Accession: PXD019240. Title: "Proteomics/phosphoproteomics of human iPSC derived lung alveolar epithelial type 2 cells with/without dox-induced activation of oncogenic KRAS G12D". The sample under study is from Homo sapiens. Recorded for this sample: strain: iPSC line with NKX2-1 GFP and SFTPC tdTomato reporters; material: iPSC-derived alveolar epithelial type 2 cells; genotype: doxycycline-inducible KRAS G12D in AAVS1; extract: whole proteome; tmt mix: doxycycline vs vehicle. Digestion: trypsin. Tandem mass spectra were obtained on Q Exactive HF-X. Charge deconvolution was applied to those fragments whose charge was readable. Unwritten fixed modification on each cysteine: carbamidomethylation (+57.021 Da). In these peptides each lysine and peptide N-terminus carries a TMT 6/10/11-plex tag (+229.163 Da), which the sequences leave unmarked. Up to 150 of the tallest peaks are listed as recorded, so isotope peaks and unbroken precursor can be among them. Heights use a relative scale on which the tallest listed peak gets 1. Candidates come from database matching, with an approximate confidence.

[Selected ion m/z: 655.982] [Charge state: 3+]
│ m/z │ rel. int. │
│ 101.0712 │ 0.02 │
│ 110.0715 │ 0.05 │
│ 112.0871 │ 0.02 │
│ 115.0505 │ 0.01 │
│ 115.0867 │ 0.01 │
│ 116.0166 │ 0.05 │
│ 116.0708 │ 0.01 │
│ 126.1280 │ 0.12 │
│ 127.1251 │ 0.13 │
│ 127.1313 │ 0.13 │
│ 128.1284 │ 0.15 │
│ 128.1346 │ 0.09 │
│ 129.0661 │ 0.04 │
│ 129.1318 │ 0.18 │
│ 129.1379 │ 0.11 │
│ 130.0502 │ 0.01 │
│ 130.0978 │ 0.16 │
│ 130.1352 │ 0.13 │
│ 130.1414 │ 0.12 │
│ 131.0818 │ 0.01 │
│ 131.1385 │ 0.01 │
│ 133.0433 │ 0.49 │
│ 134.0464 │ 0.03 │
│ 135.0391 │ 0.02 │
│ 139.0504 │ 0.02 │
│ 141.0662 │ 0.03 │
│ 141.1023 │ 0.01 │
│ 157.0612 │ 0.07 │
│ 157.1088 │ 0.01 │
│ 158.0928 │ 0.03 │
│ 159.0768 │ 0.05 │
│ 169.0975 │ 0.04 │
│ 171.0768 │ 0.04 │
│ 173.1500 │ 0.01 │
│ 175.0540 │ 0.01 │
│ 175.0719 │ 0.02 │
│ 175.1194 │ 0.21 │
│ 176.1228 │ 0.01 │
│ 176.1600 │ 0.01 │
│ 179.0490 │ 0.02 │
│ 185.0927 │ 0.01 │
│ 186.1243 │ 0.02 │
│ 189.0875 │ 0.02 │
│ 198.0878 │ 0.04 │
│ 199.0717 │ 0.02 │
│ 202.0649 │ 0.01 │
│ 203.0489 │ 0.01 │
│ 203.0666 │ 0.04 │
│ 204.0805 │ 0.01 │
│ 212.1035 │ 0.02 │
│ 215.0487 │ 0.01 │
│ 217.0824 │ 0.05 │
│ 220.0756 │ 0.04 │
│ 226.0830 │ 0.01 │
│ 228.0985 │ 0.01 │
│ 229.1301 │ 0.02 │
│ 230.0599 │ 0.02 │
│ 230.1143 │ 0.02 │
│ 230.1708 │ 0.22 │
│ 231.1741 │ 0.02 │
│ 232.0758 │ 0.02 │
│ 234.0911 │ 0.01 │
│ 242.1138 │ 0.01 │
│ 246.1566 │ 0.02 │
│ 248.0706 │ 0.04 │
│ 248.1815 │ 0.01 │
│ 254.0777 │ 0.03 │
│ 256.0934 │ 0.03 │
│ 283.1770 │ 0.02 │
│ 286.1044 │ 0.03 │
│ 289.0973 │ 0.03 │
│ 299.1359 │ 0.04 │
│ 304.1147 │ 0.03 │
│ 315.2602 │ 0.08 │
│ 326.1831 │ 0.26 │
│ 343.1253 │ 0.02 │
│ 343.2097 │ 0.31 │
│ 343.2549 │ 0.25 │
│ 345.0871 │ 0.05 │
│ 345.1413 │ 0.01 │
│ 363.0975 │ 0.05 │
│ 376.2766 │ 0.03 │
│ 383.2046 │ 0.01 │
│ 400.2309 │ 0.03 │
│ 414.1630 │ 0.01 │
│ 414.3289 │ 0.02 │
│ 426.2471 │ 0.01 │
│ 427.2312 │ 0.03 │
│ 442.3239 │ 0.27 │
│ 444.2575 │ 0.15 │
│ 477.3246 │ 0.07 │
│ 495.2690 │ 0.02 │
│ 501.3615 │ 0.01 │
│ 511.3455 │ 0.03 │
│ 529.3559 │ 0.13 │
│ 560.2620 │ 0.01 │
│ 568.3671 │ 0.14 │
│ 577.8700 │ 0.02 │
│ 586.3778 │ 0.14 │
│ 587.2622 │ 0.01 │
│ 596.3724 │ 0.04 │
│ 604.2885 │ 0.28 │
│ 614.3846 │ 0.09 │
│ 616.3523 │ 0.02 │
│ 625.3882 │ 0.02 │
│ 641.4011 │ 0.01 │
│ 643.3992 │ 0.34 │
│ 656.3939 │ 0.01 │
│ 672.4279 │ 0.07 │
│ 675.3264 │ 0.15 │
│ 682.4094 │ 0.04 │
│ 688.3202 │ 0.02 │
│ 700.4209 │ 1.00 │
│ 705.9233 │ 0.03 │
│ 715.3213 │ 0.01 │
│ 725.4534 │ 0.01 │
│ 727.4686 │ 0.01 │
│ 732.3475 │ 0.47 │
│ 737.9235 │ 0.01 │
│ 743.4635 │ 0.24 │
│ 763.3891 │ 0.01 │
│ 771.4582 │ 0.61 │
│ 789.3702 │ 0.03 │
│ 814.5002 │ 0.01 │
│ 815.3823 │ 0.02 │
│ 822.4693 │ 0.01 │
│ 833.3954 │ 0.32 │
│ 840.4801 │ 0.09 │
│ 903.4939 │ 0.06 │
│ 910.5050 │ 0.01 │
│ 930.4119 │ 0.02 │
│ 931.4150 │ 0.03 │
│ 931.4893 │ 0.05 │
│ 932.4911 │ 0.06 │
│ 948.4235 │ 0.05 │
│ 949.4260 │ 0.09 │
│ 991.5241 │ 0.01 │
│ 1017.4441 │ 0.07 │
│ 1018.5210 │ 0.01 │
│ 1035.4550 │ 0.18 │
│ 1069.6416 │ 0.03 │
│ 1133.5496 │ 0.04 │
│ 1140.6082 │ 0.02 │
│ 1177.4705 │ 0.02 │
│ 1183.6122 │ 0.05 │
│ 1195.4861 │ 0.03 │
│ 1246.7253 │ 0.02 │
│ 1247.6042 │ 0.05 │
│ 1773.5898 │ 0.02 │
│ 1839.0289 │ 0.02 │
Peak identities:
- int(GA-CO), 101.0712
- imm(R-NH3), 112.0871
- int(GG), 115.0505
- reporter, 126.1280
- reporter, 127.1251
- reporter, 127.1313
- reporter, 128.1284
- reporter, 128.1346
- int(GA), 129.0661
- reporter, 129.1318
- reporter, 129.1379
- reporter, 130.1352
- reporter, 130.1414
- int(TG-CO), 131.0818
- reporter, 131.1385
- imm(C(cam)), 133.0433
- imm(C(cam)) isotope, 134.0464
- int(TG-H2O), 141.0662
- int(PA-CO), 141.1023
- y1-H2O, 157.1088
- y1-NH3, 158.0928
- int(TG), 159.0768
- int(PA), 169.0975
- int(SD-CO), 175.0719
- y1, 175.1194
- y1 isotope, 176.1228
- int(DT-CO), 189.0875
- int(DT-H2O), 199.0717
- int(SD), 203.0666
- int(AC-CO), 204.0805
- int(TGA-H2O), 212.1035
- int(DT), 217.0824
- int(CS-CO), 220.0756
- y2-NH3, 229.1301
- int(CS-H2O), 230.0599
- int(TGA), 230.1143
- intact tag, 230.1708
- intact tag isotope, 231.1741
- int(AC), 232.0758
- y2, 246.1566
- int(CS), 248.0706
- int(SDT-H2O), 286.1044
- int(GAC), 289.0973
- int(SDT), 304.1147
- a1, 315.2602
- y3-NH3, 326.1831
- y3, 343.2097
- b1, 343.2549
- int(CSD-H2O), 345.0871
- int(DTGA), 345.1413
- int(CSD), 363.0975
- a2, 414.3289
- y4-H2O, 426.2471
- y4-NH3, 427.2312
- b2, 442.3239
- y4, 444.2575
- a3, 501.3615
- b3-H2O, 511.3455
- b3, 529.3559
- b4-H2O, 568.3671
- b4, 586.3778
- y5-NH3, 587.2622
- y5, 604.2885
- b5-H2O, 625.3882
- b5, 643.3992
- a6, 672.4279
- y6, 675.3264
- b6-H2O, 682.4094
- b6, 700.4209
- y7-NH3, 715.3213
- y7, 732.3475
- a7, 743.4635
- b7, 771.4582
- y8-H2O, 815.3823
- y8, 833.3954
- a8, 903.4939
- y9-H2O, 930.4119
- b8, 931.4893
- y9, 948.4235
- y10-H2O, 1017.4441
- b9, 1018.5210
- y10, 1035.4550
- b10, 1133.5496
- y11-H2O, 1177.4705
- y11, 1195.4861
Ranking:
  LVSGGGACSDTGACTPAR (99%)
Modifications: only the fixed ones
Bonds covered: 17 of 17
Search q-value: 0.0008
Source protein: Protein Hook homolog 1 (HOOK1, Q9UJC3)
Position in protein: 685-702
Organism: Homo sapiens